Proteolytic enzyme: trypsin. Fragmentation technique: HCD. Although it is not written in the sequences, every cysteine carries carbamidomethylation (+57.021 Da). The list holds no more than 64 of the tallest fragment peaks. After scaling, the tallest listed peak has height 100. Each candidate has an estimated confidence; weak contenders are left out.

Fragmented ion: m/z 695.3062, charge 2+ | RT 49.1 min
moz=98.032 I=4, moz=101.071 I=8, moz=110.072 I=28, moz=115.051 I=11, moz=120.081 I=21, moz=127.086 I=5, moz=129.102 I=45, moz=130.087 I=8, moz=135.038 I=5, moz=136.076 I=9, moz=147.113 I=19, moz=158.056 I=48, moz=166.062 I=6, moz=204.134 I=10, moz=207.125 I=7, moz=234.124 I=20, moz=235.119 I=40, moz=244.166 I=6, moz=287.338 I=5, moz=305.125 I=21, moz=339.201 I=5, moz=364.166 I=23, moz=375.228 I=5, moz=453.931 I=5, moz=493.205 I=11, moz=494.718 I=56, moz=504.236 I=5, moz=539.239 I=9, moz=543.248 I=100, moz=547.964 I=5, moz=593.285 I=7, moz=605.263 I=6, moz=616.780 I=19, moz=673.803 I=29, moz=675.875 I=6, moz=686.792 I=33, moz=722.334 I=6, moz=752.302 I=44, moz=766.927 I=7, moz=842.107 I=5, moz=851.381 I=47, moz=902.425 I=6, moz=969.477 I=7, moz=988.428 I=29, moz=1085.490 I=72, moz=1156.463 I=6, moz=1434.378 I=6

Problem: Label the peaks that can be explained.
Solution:
147.113 y1 +K
204.134 y2 +G
364.166 y3 +C
493.205 y4 +E
752.302 y6 +CV
851.381 y7 +V
988.428 y8 +H
494.718 y8++
1085.490 y9 +P
543.248 y9++
616.780 y10++ +F
158.056 b1 +(carb)-N
305.125 b2 +F
539.239 b4 +PH
129.102 y1-H2O
130.087 y1-NH3
686.792 prec-NH3++
207.125 int PH-CO
235.119 int PH
593.285 int PHVCV
722.334 int PHVCVE
110.072 H immonium
120.081 F immonium

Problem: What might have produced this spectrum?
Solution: (carb)-NFPHVCVECGK
Estimated probability: 0.99
Runners-up: none close

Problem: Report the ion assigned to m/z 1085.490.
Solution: The ion at m/z 1085.490 is y9, corresponding to the last 9 residues (PHVCVECGK), charge 1+.

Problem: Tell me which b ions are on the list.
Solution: b1, b2 and b4.